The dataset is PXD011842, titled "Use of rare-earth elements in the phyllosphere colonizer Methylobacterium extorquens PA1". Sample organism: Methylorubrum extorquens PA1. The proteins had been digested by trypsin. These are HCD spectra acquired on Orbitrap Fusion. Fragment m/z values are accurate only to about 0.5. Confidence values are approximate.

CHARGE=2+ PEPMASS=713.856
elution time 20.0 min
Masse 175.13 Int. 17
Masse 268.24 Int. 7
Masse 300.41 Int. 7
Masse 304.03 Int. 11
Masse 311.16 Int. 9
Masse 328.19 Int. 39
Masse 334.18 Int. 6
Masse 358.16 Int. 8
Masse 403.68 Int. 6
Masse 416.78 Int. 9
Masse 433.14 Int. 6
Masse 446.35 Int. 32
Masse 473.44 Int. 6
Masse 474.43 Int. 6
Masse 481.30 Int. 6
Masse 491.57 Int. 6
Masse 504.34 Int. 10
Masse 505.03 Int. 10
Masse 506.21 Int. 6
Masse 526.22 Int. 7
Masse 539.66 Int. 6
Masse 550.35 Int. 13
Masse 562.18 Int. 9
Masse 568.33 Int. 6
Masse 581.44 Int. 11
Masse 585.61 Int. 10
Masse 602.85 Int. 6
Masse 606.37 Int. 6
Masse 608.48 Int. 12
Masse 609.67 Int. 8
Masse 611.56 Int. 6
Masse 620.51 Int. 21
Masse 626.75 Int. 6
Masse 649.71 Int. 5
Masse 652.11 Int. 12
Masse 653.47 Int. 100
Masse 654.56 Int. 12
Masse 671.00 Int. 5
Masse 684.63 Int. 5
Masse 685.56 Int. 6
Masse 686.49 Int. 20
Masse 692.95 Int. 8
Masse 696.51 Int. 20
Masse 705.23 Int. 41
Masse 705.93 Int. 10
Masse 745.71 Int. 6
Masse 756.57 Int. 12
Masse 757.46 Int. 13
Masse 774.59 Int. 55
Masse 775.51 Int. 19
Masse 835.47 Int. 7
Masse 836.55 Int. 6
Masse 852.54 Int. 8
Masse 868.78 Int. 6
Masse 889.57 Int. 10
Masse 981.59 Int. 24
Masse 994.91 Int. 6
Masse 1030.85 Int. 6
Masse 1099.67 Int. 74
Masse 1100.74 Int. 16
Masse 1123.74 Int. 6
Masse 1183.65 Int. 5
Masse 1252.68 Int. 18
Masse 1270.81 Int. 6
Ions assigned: y1 at 175.13, y4 at 446.35, y7 at 774.59, y8 at 889.57, y10 at 1099.67, y10²⁺ at 550.35, y12²⁺ at 685.56, b3 at 328.19, b6 at 653.47, b8 at 852.54, b9 at 981.59, b11 at 1123.74, b12 at 1252.68, y7-NH3 at 757.46, b3-NH3 at 311.16, b8-NH3 at 835.47, a3 at 300.41, precursor-H2O²⁺ at 705.23, b6 M+1 at 654.56, y7 M+1 at 775.51, y10 M+1 at 1100.74
Peptide candidates:
1. GNRPIDQAEAAER, 0.99
Modified residues: none; Monoisotopic mass: 1425.6961 Da; Backbone bonds with an ion: 8 of 12; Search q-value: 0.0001